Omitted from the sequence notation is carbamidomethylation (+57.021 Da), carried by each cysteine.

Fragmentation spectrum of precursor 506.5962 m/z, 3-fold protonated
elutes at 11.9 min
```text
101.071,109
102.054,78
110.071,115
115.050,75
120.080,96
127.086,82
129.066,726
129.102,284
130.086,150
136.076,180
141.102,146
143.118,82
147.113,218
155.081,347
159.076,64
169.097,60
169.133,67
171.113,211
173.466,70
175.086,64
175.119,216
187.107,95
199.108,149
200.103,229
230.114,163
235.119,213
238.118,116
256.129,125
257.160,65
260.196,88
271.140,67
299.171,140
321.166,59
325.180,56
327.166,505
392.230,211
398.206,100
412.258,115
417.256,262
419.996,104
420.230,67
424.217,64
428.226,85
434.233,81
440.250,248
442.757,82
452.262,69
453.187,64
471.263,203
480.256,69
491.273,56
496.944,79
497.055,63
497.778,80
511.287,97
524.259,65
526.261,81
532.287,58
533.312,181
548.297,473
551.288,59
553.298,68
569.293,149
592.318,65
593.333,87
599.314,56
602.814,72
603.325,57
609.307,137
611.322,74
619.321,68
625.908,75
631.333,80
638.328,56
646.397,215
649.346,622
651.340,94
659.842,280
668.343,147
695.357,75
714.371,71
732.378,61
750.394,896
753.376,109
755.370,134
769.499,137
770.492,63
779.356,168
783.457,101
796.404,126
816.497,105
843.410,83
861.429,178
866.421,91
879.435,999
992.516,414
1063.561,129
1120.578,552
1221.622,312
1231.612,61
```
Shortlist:
1) GAAPTGAIETTMK(+114.04)R: very strong
PTMs: a diglycine remnant of ubiquitin on K13 | Theoretical neutral mass: 1516.7668 Da | Precursor mass error: -0.0 ppm | Share of listed intensity explained: 57% | Bond coverage: 12 of 13 | Protein's organism: Mus musculus | Neutral mass: 1516.767 Da
Matched peaks: 101.071 = a2+, 102.054 = imm E, 129.066 = b2+, 141.102 = internal AP-CO, 159.076 = internal TG, 169.097 = internal AP, 171.113 = internal PT-CO, 175.119 = y1+, 199.108 = internal PT, 200.103 = b3+, 230.114 = internal TGA, 238.118 = internal PTG-H2O, 256.129 = internal PTG, 325.180 = y4++, 327.166 = internal APTG, 398.206 = b5+, 417.256 = y2+, 440.250 = internal PTGAI, 526.261 = b7+, 532.287 = y8++, 548.297 = y3+, 569.293 = internal PTGAIE, 611.322 = y10++, 631.333 = y4-H2O+, 649.346 = y4+, 651.340 = y11-NH3++, 659.842 = y11++, 695.357 = y12++, 732.378 = y5-H2O+, 750.394 = y5+, 861.429 = y6-H2O+, 879.435 = y6+, 992.516 = y7+, 1063.561 = y8+, 1120.578 = y9+, 1221.622 = y10+

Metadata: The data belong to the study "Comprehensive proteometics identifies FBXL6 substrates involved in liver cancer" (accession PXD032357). Source species: Mus musculus. The study asks how FBXL6 overexpression in hepatocytes drives hepatocellular carcinoma by profiling ubiquitinated proteins. Liver tissues were compared: normal liver, tumour-adjacent tissue and HCC tumours from Fbxl6 LSL;Alb-Cre and Alb-Cre mice, with two replicates per tissue group. Recorded for this sample: material: liver tissue; health: normal tissue. The proteins had been digested by trypsin. Fragmentation was carried out by HCD, with Orbitrap Fusion as the instrument.